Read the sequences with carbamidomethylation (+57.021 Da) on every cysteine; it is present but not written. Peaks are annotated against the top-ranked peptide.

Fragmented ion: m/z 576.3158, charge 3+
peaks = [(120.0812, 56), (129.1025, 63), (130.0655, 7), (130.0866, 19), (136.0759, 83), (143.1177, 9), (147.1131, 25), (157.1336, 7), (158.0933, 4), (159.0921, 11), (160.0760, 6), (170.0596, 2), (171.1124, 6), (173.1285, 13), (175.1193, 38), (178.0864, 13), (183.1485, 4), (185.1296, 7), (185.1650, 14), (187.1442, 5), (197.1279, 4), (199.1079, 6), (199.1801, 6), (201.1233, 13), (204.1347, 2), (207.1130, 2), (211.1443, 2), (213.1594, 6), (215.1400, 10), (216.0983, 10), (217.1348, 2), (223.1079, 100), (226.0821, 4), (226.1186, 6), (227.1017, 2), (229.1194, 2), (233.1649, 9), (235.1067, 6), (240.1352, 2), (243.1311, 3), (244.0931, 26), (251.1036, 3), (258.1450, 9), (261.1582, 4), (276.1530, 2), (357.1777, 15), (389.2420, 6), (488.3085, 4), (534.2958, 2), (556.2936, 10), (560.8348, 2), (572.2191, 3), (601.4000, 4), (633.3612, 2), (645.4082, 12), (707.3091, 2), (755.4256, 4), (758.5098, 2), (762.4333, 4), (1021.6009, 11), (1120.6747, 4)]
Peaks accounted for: 129.1025 y1-H2O, 130.0655 y2-NH3^2, 130.0866 y1-NH3, 136.0759 imm. Y, 147.1131 y1, 223.1079 a2, 251.1036 b2, 258.1450 y2-H2O, 276.1530 y2, 357.1777 int NEL, 389.2420 y3, 488.3085 y4, 534.2958 int EYKL, 560.8348 y9^2, 601.4000 y5, 1021.6009 y8, 1120.6747 y9
Call: SYNELVEYKLVLEK (99%)
PTMs: none | Molecular formula: C80H127N17O25 | Theoretical neutral mass: 1725.9189 Da | Precursor mass error: +3.9 ppm | Share of listed intensity explained: 50% | Bond coverage: 8 of 13 | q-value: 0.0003 | Residues the ladder does not order: S1-Y2, N3-L5, E7-K9

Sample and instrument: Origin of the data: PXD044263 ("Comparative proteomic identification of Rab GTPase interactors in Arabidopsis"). Sample from Arabidopsis thaliana. The sample: strain: Col-0; material: roots; treatment: naphthyl acetic acid; dose: 5 µM; time: 3 days after treatment (17 days growth); medium: 0.3x Murashige and Skoog, 1% sucrose, liquid; extract: anti-GFP co-immunoprecipitation of crosslinked microsomes. The enzyme used for digestion was trypsin. The instrument used was Q Exactive.